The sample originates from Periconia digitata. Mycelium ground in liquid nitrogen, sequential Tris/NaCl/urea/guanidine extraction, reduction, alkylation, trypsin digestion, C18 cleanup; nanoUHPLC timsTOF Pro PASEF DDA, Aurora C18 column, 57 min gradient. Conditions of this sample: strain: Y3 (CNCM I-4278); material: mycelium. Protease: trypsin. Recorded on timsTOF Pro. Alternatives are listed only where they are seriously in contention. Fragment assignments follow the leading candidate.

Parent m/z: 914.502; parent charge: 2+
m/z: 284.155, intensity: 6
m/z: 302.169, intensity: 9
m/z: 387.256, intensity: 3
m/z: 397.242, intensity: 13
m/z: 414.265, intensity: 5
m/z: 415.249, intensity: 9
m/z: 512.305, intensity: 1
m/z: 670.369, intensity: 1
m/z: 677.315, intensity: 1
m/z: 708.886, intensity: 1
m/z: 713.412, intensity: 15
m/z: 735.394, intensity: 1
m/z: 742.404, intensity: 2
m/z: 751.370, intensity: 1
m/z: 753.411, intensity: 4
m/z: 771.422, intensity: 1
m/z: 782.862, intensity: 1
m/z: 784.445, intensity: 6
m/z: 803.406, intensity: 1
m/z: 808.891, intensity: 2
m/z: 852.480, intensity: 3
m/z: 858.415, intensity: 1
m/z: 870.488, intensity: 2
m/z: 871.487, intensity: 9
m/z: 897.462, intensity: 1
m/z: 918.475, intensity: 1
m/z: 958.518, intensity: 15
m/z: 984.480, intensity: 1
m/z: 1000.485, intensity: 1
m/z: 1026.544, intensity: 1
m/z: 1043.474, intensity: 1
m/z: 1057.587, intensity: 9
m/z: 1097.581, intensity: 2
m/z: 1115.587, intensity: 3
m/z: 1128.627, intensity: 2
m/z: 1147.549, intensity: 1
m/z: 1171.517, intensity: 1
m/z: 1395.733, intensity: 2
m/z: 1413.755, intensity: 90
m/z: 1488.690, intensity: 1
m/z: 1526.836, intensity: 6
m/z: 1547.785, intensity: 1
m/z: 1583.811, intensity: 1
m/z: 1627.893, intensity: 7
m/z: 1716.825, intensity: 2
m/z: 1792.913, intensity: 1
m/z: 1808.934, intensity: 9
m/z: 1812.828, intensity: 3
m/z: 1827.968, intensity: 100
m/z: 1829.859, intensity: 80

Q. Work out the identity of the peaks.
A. y4+ at 414.265, y7+ at 713.412, y8+ at 784.445, y9+ at 871.487, y10+ at 958.518, y11+ at 1057.587, y12+ at 1128.627, y15+ at 1413.755, y16+ at 1526.836, y17+ at 1627.893, b3+ at 302.169, b4+ at 415.249, b5+ at 512.305, b8+ at 771.422, b9+ at 870.488, b12+ at 1115.587, y15-H2O+ at 1395.733, b3-H2O+ at 284.155, b4-H2O+ at 397.242, b8-H2O+ at 753.411, b9-H2O+ at 852.480, b11-H2O+ at 1026.544, b12-H2O+ at 1097.581, a4+ at 387.256

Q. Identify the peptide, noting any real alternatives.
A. SITIPSTAVSSAPTTPLGK [0.99]

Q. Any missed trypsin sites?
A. None present.

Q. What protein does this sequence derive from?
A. Protein kinase domain-containing protein (PDIGIT_LOCUS6280, A0A9W4UEH6), residues 563 to 581.